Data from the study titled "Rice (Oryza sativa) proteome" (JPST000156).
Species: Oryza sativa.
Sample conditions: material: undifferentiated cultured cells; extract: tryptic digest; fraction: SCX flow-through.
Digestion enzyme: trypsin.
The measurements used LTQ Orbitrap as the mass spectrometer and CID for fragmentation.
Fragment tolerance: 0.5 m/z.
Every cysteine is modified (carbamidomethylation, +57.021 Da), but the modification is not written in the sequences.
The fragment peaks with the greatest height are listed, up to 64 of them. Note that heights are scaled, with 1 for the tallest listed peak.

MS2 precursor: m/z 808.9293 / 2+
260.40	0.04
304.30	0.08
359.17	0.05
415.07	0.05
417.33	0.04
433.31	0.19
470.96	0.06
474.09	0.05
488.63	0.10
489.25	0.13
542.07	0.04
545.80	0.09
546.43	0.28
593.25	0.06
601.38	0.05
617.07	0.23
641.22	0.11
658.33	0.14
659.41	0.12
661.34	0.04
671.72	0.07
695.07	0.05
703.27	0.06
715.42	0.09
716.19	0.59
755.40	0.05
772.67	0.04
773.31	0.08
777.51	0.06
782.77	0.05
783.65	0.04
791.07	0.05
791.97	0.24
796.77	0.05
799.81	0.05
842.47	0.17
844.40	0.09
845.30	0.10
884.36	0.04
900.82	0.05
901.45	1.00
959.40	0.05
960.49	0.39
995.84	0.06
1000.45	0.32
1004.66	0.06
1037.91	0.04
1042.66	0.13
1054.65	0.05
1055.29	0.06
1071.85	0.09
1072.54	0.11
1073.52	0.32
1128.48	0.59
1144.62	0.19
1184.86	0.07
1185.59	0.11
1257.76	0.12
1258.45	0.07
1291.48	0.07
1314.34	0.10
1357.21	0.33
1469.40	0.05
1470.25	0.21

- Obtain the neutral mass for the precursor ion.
  The calculation (m/z − 1.00728) × 2 returns 1615.844 Da.

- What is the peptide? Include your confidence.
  {"[Gln->pyro-Glu]-QYTIQVGENELVLK": "high"}

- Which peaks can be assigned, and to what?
  359.17 = y3, 470.96 = b4-H2O, 489.25 = b4, 601.38 = y5, 617.07 = b5, 671.72 = y12++, 715.42 = y6, 716.19 = b6, 755.40 = b7-H2O, 773.31 = b7, 799.81 = precursor-H2O++, 844.40 = y7, 901.45 = y8, 1000.45 = y9, 1128.48 = y10, 1258.45 = b11

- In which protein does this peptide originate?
  Prefoldin-like (OJ1134_F06.22, Q6K3S8), residues 44 to 57 (other genes whose proteins hold it: 1).

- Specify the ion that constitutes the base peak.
  You are looking at y8 at m/z 901.45, which corresponds to the last 8 residues (GENELVLK), charge 1+.

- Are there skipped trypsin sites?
  Missed sites: 0.